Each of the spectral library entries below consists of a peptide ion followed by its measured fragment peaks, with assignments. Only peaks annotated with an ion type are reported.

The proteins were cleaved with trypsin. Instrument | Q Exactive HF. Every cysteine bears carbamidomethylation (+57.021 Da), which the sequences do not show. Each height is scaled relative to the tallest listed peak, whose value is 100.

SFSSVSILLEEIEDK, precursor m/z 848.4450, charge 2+
120.081 39 imm(F)
129.103 20 y1-H2O+
130.087 8 y1-NH3+
147.113 16 y1+
169.098 12 internal SV-H2O
187.108 9 internal SV
201.124 6 internal SI
207.113 100 a2+
215.140 5 internal LE-CO
227.176 5 internal IL
235.108 56 b2+
243.135 7 internal LE
262.140 16 y2+
304.130 17 b3-H2O+
314.208 6 internal SIL
322.140 16 b3+
356.220 6 internal LLE
372.177 12 internal LEE
391.166 23 b4-H2O+
485.263 11 internal LLEE
490.228 11 b5-H2O+
504.268 19 y4+
633.310 20 y5+
762.351 22 y6+
875.438 36 y7+
988.523 46 y8+
1101.611 19 y9+
1188.639 64 y10+
1287.715 13 y11+
1374.742 10 y12+
1461.765 14 y13+
Match confidence: 99%